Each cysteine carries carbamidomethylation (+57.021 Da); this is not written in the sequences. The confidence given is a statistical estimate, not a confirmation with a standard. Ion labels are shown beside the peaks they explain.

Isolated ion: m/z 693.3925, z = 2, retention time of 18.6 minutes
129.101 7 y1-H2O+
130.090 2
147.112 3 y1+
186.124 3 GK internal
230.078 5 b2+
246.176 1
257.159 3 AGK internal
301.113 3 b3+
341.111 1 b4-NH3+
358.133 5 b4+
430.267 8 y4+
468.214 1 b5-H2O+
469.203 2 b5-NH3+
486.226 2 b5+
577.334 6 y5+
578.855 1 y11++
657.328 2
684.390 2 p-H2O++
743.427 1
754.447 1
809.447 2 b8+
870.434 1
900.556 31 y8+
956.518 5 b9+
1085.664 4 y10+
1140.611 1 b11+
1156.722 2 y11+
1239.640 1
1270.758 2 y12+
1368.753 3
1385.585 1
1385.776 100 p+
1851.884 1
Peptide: DNAGKPIIFPSVK
P(correct): 0.99
Modified residues: none
Formula: C64H104N16O18
Explained intensity: 93%
Precursor neutral mass: 1384.770 Da

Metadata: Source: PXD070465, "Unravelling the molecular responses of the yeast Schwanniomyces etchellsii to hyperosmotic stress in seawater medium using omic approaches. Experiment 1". The sample: organism: Schwanniomyces etchellsii; strain: CECT 11406; material: yeast cells. Proteins were digested with trypsin. MS instrument: TripleTOF 6600+.